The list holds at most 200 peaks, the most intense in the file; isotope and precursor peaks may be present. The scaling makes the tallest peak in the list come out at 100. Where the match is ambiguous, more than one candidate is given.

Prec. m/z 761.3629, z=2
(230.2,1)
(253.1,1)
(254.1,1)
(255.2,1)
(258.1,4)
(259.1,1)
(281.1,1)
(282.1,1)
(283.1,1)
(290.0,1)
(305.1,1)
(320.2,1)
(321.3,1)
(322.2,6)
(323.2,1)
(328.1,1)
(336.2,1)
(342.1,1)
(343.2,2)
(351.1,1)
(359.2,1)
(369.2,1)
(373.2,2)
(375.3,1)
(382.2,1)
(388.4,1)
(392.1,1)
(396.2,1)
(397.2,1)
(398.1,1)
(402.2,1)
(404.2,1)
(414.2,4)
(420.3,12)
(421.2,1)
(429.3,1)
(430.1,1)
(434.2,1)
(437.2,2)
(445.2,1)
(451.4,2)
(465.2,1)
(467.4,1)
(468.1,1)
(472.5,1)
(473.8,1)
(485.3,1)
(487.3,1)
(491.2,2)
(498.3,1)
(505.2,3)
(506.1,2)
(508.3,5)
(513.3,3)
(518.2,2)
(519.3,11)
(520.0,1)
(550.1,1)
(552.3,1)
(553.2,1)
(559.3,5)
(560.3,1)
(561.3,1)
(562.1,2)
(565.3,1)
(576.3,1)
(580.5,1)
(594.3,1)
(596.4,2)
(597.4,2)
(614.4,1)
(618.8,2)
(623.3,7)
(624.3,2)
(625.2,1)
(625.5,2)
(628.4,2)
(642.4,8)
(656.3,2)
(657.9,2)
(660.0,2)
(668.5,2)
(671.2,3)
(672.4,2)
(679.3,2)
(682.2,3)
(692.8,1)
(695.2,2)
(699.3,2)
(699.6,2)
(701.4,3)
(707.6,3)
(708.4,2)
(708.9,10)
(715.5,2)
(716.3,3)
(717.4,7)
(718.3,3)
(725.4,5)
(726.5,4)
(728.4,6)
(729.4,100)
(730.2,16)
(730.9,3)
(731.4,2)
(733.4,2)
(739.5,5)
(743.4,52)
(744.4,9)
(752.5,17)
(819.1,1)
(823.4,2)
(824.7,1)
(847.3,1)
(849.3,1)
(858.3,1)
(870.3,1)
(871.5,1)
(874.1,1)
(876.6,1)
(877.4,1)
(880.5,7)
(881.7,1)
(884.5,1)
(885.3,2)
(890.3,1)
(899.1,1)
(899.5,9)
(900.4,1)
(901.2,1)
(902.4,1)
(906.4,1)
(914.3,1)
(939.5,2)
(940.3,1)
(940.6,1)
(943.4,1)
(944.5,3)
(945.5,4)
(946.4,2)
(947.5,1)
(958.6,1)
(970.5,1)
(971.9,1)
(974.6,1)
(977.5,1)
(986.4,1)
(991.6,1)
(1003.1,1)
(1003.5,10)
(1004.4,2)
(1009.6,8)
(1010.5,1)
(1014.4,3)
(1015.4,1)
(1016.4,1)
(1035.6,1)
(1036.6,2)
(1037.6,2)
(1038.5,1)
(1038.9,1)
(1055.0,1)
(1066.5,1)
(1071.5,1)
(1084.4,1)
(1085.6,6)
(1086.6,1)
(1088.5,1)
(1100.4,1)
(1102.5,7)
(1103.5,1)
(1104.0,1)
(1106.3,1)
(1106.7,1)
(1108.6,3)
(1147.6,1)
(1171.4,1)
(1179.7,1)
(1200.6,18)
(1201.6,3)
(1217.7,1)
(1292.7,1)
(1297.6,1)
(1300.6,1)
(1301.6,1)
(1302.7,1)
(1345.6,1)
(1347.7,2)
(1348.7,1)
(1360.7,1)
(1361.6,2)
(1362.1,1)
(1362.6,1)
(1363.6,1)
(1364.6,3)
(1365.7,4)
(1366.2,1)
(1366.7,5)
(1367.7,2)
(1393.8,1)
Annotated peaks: 322.2: y2; 420.3: b1; 421.2: b1 iso1; 437.2: y3; 519.3: b2; 623.3: y5; 624.3: y5 iso1; 752.5: parent-H2O++; 899.5: b6; 900.4: b6 iso1; 1003.5: y9; 1004.4: y9 iso1; 1085.6: b8; 1086.6: b8 iso1; 1102.5: y10; 1103.5: y10 iso1; 1200.6: b9; 1201.6: b9 iso1
Ranked matches:
1) (tmtpro)-DVPPADADDM(ox)R: high
Formula: C56[13C]7H101N15[15N]2O24S
Calculated mass: 1520.7102 Da
Share of listed intensity explained: 20%
Bond coverage: 5 of 10
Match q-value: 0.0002
Taxon: Streptomyces formicae
Observed mass: 1520.711 Da
Order not fixed by the main ion series: P3-D6, A7-D8, M10-R11

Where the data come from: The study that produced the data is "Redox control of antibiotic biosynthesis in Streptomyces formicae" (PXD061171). Organism of origin: Streptomyces formicae. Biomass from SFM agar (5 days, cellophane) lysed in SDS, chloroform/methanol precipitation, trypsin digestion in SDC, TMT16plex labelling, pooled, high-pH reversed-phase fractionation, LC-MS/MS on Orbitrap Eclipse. Digestion was done with trypsin. How were the spectra acquired? On Orbitrap Eclipse, using CID. MS2 resolution: low (0.5 m/z tolerance).